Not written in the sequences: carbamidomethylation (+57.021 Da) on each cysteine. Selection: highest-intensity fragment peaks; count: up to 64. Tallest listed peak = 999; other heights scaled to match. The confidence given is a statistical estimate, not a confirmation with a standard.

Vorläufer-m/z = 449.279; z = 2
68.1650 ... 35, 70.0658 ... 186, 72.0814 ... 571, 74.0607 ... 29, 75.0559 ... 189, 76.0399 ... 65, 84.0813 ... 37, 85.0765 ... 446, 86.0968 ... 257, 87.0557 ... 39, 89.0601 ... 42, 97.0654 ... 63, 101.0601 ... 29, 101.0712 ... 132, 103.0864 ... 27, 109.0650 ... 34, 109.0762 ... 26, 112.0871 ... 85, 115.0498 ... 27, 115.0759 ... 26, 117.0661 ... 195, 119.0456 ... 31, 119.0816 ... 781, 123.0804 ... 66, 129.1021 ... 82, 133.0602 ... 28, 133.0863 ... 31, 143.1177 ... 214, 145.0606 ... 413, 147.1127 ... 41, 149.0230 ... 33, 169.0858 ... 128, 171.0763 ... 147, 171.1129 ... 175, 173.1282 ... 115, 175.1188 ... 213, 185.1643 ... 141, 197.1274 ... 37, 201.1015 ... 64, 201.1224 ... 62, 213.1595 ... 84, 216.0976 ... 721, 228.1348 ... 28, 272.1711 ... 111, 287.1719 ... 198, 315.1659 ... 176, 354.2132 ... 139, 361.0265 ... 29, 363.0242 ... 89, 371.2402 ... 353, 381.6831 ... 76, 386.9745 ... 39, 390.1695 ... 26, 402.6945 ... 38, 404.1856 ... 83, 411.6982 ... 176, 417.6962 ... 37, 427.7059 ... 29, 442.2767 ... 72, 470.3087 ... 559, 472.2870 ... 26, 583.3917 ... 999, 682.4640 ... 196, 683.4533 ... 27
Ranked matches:
1) SGAVIVPVR - very strong
Formula: C40H72N12O11; Bond coverage: 6 of 8; Protein match: Aminotransferase class I/classII large domain-containing protein (CHLRE_01g034050v5, A0A2K3E6X1); Position in protein: 146-154; Taxon: Chlamydomonas reinhardtii
Fragment assignments: y5 583.3917, b3 216.0976, imm(V) 72.0814, y4 470.3087, b2 145.0606, y3 371.2402, imm(L/I) 86.0968, AV-CO internal 143.1177, y1 175.1188, a4 287.1719, y6 682.4640, a2 117.0661, imm(P) 70.0658, b4 315.1659, AV internal 171.1129, VI-CO internal 185.1643, y3-NH3 354.2132, imm(R-NH3) 112.0871, VI internal 213.1595, VP internal 197.1274, GAV internal 228.1348

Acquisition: Material from Chlamydomonas reinhardtii was analysed. Soluble secretome of mating Chlamydomonas reinhardtii gametes (plus and minus mixed) was analysed to find proteases and cleaved extracellular matrix proteins such as pherophorins. Proteins were fractionated by SDS-PAGE gel slices and identified by LC-MS/MS. Runs are replicate secretome preparations without a comparison between conditions. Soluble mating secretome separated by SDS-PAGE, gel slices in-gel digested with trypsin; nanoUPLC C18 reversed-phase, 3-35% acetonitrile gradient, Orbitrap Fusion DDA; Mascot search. Recorded for this sample: material: soluble secretome of mating gametes; extract: SDS-PAGE gel slice, tryptic digest. Enzyme used for proteolysis: trypsin. Instrument used: Orbitrap Fusion.